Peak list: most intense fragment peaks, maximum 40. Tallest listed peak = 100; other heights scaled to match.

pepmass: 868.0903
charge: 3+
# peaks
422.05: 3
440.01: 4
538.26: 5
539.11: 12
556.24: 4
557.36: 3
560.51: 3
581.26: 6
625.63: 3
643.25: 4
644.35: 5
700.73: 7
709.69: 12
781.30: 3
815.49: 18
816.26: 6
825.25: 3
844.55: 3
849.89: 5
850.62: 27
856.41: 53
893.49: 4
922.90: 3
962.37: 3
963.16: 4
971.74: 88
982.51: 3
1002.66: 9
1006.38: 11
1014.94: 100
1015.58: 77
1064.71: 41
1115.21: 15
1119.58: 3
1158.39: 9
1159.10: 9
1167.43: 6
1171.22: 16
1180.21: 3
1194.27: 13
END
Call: QSASTVSPTNPDQGLHSAQDSIHPK (confidence 0.99)
Formula: C108H172N34O41 | Mass error: +2.7 ppm | Share of listed intensity explained: 61% | Backbone bonds with an ion: 13 of 24 | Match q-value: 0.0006 | Protein match: Os05g0566900 protein (Os05g0566900, B9FLN2) | Position in protein: 222-246 | Protein's organism: Oryza sativa | Precursor neutral mass: 2601.249 Da | Order not shown by the fragments: Q1-S2, T9-N10, P11-D12, Q13-L15, S17-D20, S21-H23, P24-K25
Annotation:
mz,ion
1014.94,y19++
971.74,y18++
1064.71,y20++
815.49,y15++
1171.22,b23-H2O++
1115.21,y21++
1194.27,y23++
709.69,y13++
1006.38,y19-H2O++ or y19-NH3++
1002.66,b20-H2O++
1158.39,y22++
1167.43,b12-H2O
581.26,y5
644.35,b7-NH3
556.24,b6-H2O
643.25,b7-H2O
1180.21,b23++
560.51,y10++
922.90,y17++
1119.58,y10
982.51,y9

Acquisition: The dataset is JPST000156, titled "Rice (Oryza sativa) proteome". The sample originates from Oryza sativa. The sample: material: undifferentiated cultured cells; extract: tryptic digest; fraction: IEF fraction 4. Proteins were cut into peptides with trypsin. Measured on LTQ Orbitrap. Fragment masses are of low resolution, good to about 0.5 m/z.